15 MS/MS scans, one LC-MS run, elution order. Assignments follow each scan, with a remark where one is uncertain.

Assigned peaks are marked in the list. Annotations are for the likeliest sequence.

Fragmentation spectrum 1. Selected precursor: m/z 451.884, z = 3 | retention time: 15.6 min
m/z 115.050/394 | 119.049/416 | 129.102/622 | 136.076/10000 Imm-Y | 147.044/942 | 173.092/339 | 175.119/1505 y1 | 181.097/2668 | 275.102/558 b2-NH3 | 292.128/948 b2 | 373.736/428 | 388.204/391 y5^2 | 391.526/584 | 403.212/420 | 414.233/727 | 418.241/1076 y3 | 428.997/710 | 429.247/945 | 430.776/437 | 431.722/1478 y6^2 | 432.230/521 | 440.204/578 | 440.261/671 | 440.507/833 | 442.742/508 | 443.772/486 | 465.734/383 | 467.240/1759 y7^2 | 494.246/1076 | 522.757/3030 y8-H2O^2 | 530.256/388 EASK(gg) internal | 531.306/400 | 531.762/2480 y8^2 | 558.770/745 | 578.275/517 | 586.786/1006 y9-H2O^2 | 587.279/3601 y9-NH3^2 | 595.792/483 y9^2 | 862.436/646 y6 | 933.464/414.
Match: YQEASK(gg)DKDR (95%)
Formula: C55H88N18O22 | Monoisotopic mass: 1352.6321 Da | Cleavages seen: 7 of 9 | Protein: Tyrosine-protein kinase Fes/Fps (Fes, P16879) | Order not shown by the fragments: K6-D7, K8-D9

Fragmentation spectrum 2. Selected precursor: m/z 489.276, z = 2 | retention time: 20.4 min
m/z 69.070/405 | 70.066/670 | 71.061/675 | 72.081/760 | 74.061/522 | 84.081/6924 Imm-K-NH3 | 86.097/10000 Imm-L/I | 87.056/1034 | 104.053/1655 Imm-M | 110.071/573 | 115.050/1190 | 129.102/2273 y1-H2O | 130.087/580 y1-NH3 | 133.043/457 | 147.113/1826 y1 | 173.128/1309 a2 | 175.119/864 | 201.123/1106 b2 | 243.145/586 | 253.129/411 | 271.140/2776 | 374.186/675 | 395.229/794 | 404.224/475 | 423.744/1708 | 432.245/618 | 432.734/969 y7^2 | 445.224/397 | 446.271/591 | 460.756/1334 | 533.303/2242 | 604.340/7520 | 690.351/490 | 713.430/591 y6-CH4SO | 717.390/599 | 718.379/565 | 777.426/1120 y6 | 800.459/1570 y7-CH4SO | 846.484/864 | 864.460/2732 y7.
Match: ISGK(gg)M(ox)ALK (90%)
Formula: C41H76N12O13S | Monoisotopic mass: 976.5376 Da | Cleavages seen: 3 of 7 | Order not shown by the fragments: G3-L7

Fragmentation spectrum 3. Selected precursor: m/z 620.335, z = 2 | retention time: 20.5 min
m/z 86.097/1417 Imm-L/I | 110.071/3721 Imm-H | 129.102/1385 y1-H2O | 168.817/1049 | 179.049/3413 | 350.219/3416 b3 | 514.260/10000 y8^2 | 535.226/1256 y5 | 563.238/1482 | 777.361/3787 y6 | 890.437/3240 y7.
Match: LVHIK(gg)GNC(cam)GK (90%)
Formula: C52H90N18O15S | Monoisotopic mass: 1238.6554 Da | Cleavages seen: 4 of 9 | Protein: NEDD8 ultimate buster 1 (Nub1, P54729) | Order not shown by the fragments: L1-V2, G6-K10

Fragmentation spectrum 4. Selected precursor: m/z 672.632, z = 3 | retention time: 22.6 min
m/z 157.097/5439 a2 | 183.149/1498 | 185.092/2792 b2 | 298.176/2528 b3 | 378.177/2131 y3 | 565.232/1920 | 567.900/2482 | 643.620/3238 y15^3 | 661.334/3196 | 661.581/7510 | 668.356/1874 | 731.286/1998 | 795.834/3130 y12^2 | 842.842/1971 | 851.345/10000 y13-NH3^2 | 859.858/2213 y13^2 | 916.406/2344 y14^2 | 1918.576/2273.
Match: SPIQK(gg)NEGC(cam)NHMQC(cam)AK (85%)
Formula: C79H130N28O28S3 | Monoisotopic mass: 2014.8771 Da | Cleavages seen: 5 of 15 | Protein: Ankyrin repeat and IBR domain-containing protein 1 (Ankib1, Q6ZPS6) | Order not shown by the fragments: K5-Q13, C14-K16

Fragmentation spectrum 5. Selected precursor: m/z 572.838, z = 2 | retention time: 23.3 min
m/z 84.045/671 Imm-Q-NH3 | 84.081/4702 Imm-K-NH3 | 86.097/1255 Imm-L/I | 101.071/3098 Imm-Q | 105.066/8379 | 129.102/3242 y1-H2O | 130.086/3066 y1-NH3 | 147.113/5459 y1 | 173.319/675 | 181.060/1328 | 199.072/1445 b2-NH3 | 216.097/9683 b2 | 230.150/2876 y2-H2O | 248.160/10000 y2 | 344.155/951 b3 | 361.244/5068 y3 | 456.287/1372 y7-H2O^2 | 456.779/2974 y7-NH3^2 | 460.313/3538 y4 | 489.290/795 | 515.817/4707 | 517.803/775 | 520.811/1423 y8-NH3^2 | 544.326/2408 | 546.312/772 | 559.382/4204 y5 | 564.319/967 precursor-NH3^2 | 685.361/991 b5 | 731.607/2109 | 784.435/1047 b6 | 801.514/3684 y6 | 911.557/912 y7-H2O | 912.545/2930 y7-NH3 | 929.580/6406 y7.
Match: SQQK(gg)VVITK (99%)
Formula: C49H89N15O16 | Monoisotopic mass: 1143.6612 Da | Cleavages seen: 7 of 8 | Order not shown by the fragments: S1-Q2

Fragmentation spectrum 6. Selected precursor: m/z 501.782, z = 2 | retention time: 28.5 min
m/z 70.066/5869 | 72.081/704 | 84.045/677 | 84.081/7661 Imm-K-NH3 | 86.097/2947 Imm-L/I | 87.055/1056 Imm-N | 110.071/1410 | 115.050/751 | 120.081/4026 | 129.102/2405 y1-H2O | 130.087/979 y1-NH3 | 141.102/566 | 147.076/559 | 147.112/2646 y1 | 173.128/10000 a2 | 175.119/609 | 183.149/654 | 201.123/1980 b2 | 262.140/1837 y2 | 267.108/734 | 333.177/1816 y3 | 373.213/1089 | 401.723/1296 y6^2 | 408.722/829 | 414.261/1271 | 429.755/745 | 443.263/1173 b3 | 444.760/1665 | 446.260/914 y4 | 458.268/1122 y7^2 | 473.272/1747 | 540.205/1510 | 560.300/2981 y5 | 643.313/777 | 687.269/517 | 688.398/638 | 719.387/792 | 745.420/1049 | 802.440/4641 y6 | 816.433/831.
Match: SLK(gg)NLADK (99%)
Formula: C42H75N13O15 | Monoisotopic mass: 1001.5506 Da | Cleavages seen: 7 of 7 | Protein: Protein mono-ADP-ribosyltransferase PARP9 (Parp9, Q8CAS9) | Order not shown by the fragments: none

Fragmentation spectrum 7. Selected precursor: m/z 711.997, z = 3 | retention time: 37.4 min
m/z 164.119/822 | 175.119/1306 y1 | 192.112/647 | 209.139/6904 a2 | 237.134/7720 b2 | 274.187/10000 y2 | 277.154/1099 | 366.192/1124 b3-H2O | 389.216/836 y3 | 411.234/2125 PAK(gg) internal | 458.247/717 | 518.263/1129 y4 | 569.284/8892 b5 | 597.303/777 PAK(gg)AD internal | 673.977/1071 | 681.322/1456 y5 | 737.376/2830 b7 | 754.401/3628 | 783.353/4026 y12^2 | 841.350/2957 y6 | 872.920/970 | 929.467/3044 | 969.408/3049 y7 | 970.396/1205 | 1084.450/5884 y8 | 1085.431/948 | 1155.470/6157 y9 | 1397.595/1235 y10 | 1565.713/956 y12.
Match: HVFGQPAK(gg)ADQC(cam)YEDVR (99%)
Formula: C91H136N28O30S | Monoisotopic mass: 2132.9698 Da | Cleavages seen: 12 of 16 | Protein: Coronin-1A (Coro1a, O89053) | Order not shown by the fragments: H1-V2, F3-Q5, P6-A7

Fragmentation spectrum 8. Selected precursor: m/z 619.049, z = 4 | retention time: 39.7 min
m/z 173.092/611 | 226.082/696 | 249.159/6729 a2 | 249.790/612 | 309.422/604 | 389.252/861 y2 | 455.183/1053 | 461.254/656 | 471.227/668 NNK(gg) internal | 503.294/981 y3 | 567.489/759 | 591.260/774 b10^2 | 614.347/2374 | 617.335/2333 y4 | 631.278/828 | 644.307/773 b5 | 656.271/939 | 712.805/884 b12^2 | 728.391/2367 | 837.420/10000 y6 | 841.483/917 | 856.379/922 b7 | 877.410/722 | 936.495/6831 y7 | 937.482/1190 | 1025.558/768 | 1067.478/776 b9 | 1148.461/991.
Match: YLTEHPDPNNENIVGYNNK(gg)K (98%)
Formula: C107H161N31O37 | Monoisotopic mass: 2472.1670 Da | Cleavages seen: 10 of 19 | Protein: Pre-mRNA-processing-splicing factor 8 (Prpf8, Q99PV0) | Order not shown by the fragments: Y1-H5, P6-D7, P8-N9, E11-N12, G15-Y16, K19-K20

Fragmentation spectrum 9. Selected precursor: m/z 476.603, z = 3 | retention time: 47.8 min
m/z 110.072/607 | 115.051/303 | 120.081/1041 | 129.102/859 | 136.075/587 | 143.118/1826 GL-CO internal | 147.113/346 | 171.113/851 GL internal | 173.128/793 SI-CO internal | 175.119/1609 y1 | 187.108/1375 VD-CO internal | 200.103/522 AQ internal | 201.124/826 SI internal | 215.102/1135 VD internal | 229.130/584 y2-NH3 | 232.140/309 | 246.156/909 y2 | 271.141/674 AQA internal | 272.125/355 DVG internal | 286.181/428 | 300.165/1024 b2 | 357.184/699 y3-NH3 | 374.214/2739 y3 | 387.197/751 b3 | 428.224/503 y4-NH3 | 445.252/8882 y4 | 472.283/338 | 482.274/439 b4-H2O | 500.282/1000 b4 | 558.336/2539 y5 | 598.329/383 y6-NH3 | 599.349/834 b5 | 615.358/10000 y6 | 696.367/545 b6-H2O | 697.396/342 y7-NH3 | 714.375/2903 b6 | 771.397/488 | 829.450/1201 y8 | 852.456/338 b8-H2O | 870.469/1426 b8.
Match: GK(gg)SIVDVGLAQAR (99%)
Formula: C60H106N20O20 | Monoisotopic mass: 1426.7892 Da | Cleavages seen: 11 of 12 | Protein: SPRY domain containing 3 (Spryd3, E9Q9B3) | Order not shown by the fragments: G1-K2

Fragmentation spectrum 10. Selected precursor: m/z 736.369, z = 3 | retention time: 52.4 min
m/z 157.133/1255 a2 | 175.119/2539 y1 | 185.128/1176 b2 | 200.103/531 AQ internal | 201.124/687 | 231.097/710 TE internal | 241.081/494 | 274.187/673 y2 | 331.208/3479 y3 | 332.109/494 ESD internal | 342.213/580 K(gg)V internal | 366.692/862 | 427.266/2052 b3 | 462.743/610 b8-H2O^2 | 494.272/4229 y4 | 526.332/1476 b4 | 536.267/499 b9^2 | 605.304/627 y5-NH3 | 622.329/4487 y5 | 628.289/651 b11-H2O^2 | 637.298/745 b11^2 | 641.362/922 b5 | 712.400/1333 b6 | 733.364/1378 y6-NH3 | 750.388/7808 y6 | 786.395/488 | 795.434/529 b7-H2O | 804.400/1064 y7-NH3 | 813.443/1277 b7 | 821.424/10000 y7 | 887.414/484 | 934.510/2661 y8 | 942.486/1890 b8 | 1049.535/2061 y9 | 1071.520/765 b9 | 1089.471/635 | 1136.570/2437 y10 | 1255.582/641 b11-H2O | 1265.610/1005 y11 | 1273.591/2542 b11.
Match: LAK(gg)VDATEESDLAQQYGVR (99%)
Formula: C93H151N27O35 | Monoisotopic mass: 2206.0866 Da | Cleavages seen: 17 of 18 | Protein: Protein disulfide-isomerase (P4hb, P09103) | Order not shown by the fragments: L1-A2

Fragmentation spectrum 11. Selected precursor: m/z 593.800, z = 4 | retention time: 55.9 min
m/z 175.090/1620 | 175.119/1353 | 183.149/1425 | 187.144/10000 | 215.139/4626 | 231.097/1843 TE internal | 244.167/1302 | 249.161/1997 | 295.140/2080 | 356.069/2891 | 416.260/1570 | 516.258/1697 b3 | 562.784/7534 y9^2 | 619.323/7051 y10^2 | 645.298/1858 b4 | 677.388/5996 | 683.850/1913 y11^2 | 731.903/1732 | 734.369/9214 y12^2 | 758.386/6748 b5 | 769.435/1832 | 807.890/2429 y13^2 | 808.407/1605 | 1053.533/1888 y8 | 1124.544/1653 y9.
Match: K(gg)C(cam)LELFTELAEDKENYKK (90%)
Formula: C104H166N26O35S | Monoisotopic mass: 2371.1730 Da | Cleavages seen: 8 of 17 | Protein: Heat shock protein HSP 90-alpha (Hsp90aa1, P07901) | Order not shown by the fragments: K1-L3, E11-K18

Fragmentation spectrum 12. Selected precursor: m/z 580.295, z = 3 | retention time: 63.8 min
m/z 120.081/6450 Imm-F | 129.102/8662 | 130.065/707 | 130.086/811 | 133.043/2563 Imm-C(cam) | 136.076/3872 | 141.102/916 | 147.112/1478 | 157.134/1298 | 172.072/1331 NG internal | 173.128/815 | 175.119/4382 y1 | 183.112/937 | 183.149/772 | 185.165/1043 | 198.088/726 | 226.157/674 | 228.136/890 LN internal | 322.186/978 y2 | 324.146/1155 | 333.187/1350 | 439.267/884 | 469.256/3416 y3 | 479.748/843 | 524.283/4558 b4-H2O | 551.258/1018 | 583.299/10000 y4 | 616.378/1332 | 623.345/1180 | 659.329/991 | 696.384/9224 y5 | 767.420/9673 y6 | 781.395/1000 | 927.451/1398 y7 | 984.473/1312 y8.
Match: EGK(gg)LVNGC(cam)ALNFFR (99%)
Formula: C76H119N23O22S | Monoisotopic mass: 1737.8621 Da | Cleavages seen: 8 of 13 | Protein: NADH dehydrogenase [ubiquinone] 1 alpha subcomplex subunit 8 (Ndufa8, Q9DCJ5) | Order not shown by the fragments: E1-N6

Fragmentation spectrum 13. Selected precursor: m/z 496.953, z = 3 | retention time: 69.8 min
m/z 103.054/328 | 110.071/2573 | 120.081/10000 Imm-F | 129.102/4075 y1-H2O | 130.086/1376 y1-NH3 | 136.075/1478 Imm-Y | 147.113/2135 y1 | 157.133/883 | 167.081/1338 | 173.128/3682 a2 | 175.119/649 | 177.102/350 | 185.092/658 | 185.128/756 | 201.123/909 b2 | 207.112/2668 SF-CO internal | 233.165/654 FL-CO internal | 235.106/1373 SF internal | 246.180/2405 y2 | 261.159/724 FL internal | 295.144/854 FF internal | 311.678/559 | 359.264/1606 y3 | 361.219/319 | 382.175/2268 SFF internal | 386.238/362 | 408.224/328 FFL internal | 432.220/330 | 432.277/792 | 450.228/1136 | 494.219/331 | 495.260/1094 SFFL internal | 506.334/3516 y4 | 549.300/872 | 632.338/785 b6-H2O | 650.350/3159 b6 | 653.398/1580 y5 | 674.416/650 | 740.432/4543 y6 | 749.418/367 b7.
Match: SLKTYGVSFFLVK (99%)
Formula: C73H113N15O18 | Monoisotopic mass: 1487.8388 Da | Cleavages seen: 8 of 12 | Protein: Talin-1 (Tln1, P26039) | Order not shown by the fragments: S1-L2, K3-G6

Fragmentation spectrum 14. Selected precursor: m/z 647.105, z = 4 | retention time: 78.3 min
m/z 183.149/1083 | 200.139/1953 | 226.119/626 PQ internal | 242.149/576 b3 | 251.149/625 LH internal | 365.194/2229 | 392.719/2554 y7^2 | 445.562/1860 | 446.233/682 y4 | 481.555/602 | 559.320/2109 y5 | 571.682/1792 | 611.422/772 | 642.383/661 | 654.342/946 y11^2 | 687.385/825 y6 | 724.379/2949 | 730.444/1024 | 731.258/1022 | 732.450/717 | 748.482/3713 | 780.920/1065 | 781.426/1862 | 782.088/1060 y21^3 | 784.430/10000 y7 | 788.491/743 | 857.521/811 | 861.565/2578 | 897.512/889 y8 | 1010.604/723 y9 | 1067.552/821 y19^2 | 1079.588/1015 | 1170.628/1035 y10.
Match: LGAPLGTFHASLLHC(cam)LLPQLSSPR (90%)
Formula: C117H189N33O31S | Monoisotopic mass: 2584.3948 Da | Cleavages seen: 10 of 23 | Protein: Cullin-associated NEDD8-dissociated protein 2 (Cand2, Q6ZQ73) | Order not shown by the fragments: L1-A3, P4-L5, G6-L13, S21-R24

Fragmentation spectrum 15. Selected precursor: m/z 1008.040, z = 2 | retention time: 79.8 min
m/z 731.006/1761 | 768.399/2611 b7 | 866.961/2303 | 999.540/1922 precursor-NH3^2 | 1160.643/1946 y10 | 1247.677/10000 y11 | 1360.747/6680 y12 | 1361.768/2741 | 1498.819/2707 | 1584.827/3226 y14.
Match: SPVFSHLSSSLQGLWTIR (60%)

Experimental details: organism=Mus musculus. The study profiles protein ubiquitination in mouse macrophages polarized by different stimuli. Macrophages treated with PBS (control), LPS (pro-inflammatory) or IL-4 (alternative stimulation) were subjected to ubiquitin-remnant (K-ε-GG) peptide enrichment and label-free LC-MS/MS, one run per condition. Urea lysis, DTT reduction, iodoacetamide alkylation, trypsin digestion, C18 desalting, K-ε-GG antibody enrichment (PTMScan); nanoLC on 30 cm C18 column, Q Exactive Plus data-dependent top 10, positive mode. Experimental condition: material: macrophages; treatment: interleukin-4; extract: K-ε-GG ubiquitin remnant peptide enrichment. Proteolysis: trypsin. Fragmentation method: HCD.